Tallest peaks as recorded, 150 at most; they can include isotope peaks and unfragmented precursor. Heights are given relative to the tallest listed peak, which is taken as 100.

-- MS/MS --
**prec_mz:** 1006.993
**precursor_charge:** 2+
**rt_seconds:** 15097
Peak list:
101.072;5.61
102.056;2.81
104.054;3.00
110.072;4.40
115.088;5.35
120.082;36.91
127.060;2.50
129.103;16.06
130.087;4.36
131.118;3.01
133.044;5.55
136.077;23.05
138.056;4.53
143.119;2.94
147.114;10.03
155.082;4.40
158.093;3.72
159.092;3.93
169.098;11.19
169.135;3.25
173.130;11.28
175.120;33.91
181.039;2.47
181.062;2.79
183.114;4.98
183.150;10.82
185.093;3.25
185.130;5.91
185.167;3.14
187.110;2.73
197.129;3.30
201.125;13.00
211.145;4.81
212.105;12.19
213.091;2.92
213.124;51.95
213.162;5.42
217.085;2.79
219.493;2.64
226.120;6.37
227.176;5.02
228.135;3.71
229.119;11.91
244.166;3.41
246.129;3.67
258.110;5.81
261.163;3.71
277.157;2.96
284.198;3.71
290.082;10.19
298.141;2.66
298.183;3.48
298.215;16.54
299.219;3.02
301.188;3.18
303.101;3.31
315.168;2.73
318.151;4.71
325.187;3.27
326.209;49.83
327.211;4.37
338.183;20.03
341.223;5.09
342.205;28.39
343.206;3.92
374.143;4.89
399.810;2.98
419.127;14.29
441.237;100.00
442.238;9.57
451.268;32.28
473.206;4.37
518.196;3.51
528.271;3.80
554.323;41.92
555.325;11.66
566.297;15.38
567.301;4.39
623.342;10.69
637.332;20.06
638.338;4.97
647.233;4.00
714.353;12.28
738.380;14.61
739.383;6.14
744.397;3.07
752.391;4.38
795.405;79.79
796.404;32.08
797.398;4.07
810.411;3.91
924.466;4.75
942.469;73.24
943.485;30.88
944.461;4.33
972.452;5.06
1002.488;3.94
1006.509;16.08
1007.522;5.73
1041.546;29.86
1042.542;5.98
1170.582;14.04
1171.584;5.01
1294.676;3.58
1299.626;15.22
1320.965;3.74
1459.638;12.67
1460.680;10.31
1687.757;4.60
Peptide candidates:
1. [+42.0106]-GLLDLC[+57.0215]EEVFGTADLYR (confidence 0.99)
Modifications: acetylation on the N-terminus and carbamidomethylation on C6
Elemental formula: C89H137N21O30S
Calculated monoisotopic mass: 2011.9561 Da
Matched intensity: 71%
From protein: DnaJ homolog subfamily C member 9 (DNAJC9, Q8WXX5)
Explained peaks: 175.120 y1, 338.183 y2, 451.268 y3, 566.297 y4, 637.332 y5, 738.380 y6, 795.405 y7, 942.469 y8, 1041.546 y9, 1170.582 y10, 1299.626 y11, 1687.757 y14, 213.124 b2, 326.209 b3, 441.237 b4, 554.323 b5, 714.353 b6, 158.093 y1-17, 924.466 y8-18, 185.130 a2, 298.215 a3, 201.125 internal LD-28, 227.176 internal LL, 229.119 internal LD, 277.157 internal LY, 290.082 internal C[+57.0215]E, 342.205 internal LLD, 419.127 internal C[+57.0215]EE, 518.196 internal DLC[+57.0215]E, 102.056 imm(E), 120.082 imm(F), 133.044 imm(C(cam)), 136.077 imm(Y), 299.219 a3 13C, 327.211 b3 13C, 343.206 internal LLD 13C, 442.238 b4 13C, 555.325 b5 13C, 567.301 y4 13C, 638.338 y5 13C, 739.383 y6 13C, 796.404 y7 13C, 1042.542 y9 13C, 1171.584 y10 13C

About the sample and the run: Species sampled: Homo sapiens. Digestion of the proteins employed trypsin. Dissociation method: HCD.